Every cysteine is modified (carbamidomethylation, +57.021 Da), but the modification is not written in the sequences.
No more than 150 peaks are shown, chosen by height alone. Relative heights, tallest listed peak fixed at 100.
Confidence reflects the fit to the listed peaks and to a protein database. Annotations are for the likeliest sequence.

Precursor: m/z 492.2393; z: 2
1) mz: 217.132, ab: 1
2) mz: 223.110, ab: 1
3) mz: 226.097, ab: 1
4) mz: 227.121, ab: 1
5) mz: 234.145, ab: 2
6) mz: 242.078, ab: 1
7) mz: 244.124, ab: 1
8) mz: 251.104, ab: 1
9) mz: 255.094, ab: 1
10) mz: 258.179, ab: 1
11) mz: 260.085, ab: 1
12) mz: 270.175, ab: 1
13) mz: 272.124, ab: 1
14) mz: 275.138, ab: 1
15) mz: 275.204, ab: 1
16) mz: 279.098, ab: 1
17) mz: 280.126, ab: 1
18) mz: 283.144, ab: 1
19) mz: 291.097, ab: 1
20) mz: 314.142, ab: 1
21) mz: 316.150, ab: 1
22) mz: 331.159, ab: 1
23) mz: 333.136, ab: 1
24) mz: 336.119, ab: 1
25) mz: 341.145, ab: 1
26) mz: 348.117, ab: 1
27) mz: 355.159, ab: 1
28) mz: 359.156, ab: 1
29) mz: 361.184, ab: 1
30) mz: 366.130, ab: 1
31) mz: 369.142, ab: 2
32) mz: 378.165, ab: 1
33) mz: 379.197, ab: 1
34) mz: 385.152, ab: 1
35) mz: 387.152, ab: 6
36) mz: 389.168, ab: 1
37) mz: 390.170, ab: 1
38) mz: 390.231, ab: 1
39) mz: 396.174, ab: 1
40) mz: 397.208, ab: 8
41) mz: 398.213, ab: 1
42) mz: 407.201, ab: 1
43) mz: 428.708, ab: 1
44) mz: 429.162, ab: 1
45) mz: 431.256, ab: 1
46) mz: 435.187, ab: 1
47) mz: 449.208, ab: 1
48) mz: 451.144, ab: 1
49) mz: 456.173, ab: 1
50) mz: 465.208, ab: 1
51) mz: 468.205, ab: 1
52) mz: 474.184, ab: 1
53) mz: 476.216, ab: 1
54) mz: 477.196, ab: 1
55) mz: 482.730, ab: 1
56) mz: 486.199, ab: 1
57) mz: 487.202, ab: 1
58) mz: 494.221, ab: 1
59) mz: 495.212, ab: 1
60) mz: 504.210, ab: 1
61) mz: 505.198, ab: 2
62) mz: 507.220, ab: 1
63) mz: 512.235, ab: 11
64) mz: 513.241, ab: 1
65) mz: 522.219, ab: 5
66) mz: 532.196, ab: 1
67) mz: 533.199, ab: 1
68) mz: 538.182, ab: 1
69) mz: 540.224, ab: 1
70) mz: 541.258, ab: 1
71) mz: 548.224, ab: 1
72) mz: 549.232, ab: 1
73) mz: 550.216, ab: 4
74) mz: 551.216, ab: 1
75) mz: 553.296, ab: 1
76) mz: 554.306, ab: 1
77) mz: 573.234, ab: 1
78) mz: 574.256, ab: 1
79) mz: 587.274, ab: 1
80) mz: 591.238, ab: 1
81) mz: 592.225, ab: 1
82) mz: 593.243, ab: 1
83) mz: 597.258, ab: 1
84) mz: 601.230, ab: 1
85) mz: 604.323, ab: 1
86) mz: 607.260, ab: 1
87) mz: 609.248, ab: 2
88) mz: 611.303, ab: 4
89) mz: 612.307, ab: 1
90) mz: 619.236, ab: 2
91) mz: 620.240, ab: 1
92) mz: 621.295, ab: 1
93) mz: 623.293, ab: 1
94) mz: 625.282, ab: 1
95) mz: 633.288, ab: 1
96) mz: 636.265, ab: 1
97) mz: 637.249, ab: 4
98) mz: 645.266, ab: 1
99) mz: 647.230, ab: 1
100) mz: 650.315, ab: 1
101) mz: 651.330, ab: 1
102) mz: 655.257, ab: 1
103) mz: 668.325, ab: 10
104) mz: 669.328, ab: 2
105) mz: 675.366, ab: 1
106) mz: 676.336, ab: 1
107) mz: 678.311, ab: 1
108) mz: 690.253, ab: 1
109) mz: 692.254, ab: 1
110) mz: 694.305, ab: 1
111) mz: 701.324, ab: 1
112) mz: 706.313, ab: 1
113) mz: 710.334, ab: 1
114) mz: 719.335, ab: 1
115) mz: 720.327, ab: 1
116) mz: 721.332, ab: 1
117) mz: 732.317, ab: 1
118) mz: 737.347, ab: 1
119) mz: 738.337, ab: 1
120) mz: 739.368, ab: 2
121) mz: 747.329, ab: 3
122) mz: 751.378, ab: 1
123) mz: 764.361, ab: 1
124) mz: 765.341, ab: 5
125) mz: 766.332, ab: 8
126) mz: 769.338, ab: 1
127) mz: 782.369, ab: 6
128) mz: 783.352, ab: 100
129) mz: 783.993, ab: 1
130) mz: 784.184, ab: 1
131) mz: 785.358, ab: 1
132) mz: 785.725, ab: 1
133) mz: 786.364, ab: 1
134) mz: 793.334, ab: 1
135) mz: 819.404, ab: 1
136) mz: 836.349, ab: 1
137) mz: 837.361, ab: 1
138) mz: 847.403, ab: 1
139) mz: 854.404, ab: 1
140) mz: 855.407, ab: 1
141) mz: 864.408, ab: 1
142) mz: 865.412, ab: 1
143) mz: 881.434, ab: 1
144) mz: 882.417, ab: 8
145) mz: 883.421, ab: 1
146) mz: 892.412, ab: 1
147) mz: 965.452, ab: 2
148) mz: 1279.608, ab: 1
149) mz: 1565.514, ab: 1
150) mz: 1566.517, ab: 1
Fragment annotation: 234.145 (y2), 397.208 (y3), 512.235 (y4), 611.303 (y5), 668.325 (y6), 783.352 (y7), 882.417 (y8), 316.150 (b3), 837.361 (b8), 379.197 (y3-H2O), 494.221 (y4-H2O), 495.212 (y4-NH3), 650.315 (y6-H2O), 765.341 (y7-H2O), 766.332 (y7-NH3), 864.408 (y8-H2O), 355.159 (b4-H2O), 732.317 (b7-H2O), 223.110 (internal YS-CO), 251.104 (internal YS), 272.124 (internal VN(deam)G), 279.098 (internal DY), 348.117 (internal DYS-H2O), 366.130 (internal DYS), 378.165 (internal VDY), 387.152 (internal N(deam)GVD), 435.187 (internal GVDY), 398.213 (y3 iso1), 513.241 (y4 iso1), 612.307 (y5 iso1), 669.328 (y6 iso1), 865.412 (y8-H2O iso1), 883.421 (y8 iso1)
Interpretation: TVN(deam)GVDYSK
Probability: 99%
Modifications: deamidation on N3 | Mass error: +3.4 ppm | Matched intensity: 69% | Backbone bonds with an ion: 8 of 8 | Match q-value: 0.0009 | Residues whose order the peaks leave open: none

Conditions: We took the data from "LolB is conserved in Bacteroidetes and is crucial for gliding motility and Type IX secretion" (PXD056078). Sample species: Flavobacterium johnsoniae. The sample was digested using trypsin. MS/MS acquired on timsTOF Pro.